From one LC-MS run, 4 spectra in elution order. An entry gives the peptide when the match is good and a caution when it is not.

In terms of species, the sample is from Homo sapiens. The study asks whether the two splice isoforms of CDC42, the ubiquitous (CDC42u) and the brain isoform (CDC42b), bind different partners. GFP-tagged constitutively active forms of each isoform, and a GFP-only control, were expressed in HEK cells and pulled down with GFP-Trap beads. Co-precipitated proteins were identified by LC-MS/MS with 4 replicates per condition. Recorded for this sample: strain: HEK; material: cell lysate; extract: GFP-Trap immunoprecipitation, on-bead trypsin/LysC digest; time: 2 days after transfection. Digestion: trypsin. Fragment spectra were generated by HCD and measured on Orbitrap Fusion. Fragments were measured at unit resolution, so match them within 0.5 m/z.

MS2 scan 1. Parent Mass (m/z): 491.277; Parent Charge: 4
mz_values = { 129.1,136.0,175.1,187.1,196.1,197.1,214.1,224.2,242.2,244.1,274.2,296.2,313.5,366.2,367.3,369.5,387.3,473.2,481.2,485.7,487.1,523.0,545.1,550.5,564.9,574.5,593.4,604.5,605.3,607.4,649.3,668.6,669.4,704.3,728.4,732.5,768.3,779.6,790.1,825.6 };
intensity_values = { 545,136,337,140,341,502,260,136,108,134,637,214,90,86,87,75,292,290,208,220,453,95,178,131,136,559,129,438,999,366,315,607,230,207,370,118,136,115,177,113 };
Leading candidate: QIAADKQYK[+42.0470]GIVDCIVR [very weak, 35%]; or something else [moderate, 65%]
Labelled peaks:
605.3: y5
274.2: y2
668.6: y11++
574.5: y15+++
487.1: prec-H2O++++
604.5: y10++
175.1: y1
387.3: y3
473.2: y4-NH3
214.1: a2
296.2: b3-NH3
481.2: b5-H2O
704.3: y6
790.1: y13++
224.2: b2-H2O
136.0: Y immonium
732.5: y12++
779.6: b14-H2O++
825.6: y14++
242.2: b2
523.0: y9++
366.2: b4-H2O

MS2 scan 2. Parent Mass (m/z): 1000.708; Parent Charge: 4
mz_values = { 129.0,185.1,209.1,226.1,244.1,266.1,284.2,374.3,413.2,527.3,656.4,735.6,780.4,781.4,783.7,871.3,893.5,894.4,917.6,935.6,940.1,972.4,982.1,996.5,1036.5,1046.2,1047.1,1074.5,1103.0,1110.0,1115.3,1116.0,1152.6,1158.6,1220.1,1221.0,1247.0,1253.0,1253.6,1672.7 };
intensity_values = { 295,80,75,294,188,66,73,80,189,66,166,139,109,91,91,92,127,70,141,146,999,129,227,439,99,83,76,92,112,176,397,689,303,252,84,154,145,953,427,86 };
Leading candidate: DKPSVEPVEEYDYEDLKESSNSVSN[+0.9840]HQLSGFDQAR [very weak, 30%]; or DKPSVEPVEEYDYEDLKESSNSVSNHQLSGFDQAR with an M+1 precursor [very weak, 25%]; or DKPSVEPVEEYDYEDLKESSN[+0.9840]SVSNHQLSGFDQAR [very weak, 20%]; or something else [very weak, 25%]
Labelled peaks, taking the likeliest candidate:
1253.0: y33+++
1116.0: y29+++
996.5: prec-H2O++++
226.1: b2-H2O
1158.6: y10
244.1: b2
656.4: b6
893.5: y8
1103.0: y20++
780.4: y7
1036.5: b27+++
1074.5: b18-H2O++ or b28+++
1672.7: y29++
374.3: y3
894.4: y8 isotope
527.3: b5

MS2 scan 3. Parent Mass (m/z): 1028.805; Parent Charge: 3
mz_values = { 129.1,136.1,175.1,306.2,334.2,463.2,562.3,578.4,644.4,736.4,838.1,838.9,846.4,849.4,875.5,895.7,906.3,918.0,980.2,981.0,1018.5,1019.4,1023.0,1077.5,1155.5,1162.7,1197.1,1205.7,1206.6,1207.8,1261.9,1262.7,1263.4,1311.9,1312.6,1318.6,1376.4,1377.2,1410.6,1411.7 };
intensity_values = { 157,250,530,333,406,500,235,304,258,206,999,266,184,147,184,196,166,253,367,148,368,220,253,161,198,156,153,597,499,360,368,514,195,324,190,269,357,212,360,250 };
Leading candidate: FWEVISD[-18.0106]EHGIDPTGTYHGDSDLQLDR [weak, 40%]; or FWEVIS[-18.0106]DEHGIDPTGTYHGDSDLQLDR [very weak, 25%]; or FWEVISDE[-18.0106]HGIDPTGTYHGDSDLQLDR [very weak, 20%]; or something else [very weak, 15%]
Localization is not certain.
Source protein: Tubulin beta chain (TUBB, P07437)
Position in protein: 20-46
Labelled peaks, taking the likeliest candidate:
838.1: y15++
1205.7: y22++
175.1: y1
463.2: b3
334.2: b2
1018.5: y9
1261.9: y23++
980.2: y18++ or y26+++
1410.6: b12
1376.4: y25++
306.2: a2
1311.9: y24++
578.4: y10++
1318.6: y11
644.4: y5
918.0: y25+++
1023.0: prec-H2O+++
136.1: Y immonium
1411.7: b12 isotope
562.3: b4
1019.4: y9 isotope
1155.5: y10
895.7: y16++
846.4: y7

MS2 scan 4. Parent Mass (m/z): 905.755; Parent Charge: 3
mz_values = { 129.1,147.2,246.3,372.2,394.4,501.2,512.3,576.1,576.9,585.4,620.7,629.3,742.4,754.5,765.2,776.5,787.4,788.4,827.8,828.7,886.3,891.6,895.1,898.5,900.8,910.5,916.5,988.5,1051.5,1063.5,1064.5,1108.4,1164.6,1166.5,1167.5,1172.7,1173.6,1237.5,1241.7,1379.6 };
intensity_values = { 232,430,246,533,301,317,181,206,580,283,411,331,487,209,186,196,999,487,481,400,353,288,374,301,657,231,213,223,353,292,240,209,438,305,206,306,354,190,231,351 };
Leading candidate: AYHEQLSVAEITNACFEPANQMVK with a sodium ion in place of a proton (+21.982 Da) (unlocalised) [weak, 40%]; or something else [weak, 60%]
Labelled peaks:
787.4: y7
900.8: b16++
372.2: b3
788.4: y7 isotope
742.4: b6
827.8: y22+++
147.2: y1
629.3: b5
501.2: b4
1172.7: y21++
1166.5: y10
898.5: y8-H2O
394.4: y7++
1063.5: y9
891.6: b16-H2O++
246.3: y2
1064.5: y9 isotope
129.1: y1-H2O
910.5: b8-H2O
916.5: y8
1108.4: y20++
576.1: b10++
1167.5: y10 isotope
1237.5: y11